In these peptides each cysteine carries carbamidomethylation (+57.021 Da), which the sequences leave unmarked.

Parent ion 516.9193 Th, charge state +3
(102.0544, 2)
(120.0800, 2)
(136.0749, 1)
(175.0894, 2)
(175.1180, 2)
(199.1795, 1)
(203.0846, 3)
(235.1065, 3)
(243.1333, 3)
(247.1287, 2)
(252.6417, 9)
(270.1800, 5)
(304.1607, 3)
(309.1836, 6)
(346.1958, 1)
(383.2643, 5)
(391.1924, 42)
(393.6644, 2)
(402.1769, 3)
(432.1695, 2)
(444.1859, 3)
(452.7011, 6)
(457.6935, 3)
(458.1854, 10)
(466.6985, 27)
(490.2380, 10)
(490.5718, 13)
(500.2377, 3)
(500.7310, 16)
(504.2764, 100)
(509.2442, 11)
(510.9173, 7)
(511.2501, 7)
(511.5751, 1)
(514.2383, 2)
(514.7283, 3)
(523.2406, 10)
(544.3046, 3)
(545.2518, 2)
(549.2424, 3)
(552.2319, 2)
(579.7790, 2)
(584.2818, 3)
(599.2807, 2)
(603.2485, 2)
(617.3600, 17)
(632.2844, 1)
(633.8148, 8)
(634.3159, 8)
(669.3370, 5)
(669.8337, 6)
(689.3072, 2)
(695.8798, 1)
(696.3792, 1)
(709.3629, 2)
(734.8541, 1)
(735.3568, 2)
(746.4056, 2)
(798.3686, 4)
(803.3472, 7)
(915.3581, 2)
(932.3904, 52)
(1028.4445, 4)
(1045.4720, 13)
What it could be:
1. MYHLSGNEIISER (0.99)
Modified residues: none
Chemical formula: C66H105N19O22S
Monoisotopic mass: 1547.7402 Da
Mass error: -2.7 ppm
Matched intensity: 71%
Explained peaks: Imm-E 102.0544, Imm-Y 136.0749, y1 175.1180, int EI 243.1333, y4(2+) 252.6417, y2 304.1607, y5(2+) 309.1836, y3 391.1924, b7-17(2+) 393.6644, b7(2+) 402.1769, b3 432.1695, b8-18(2+) 457.6935, b8-17(2+) 458.1854, b8(2+) 466.6985, y4 504.2764, parent-18(3+) 510.9173, parent-18(3+) iso1 511.2501, b9-18(2+) 514.2383, b9-17(2+) 514.7283, b9(2+) 523.2406, b4 545.2518, b10(2+) 579.7790, y5 617.3600, b5 632.2844, b6 689.3072, y6 746.4056, b7 803.3472, b8-17 915.3581, b8 932.3904, b9-17 1028.4445, b9 1045.4720

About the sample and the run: Experimental condition: run type: standard. Fragmentation technique: HCD. Material: synthetic peptides.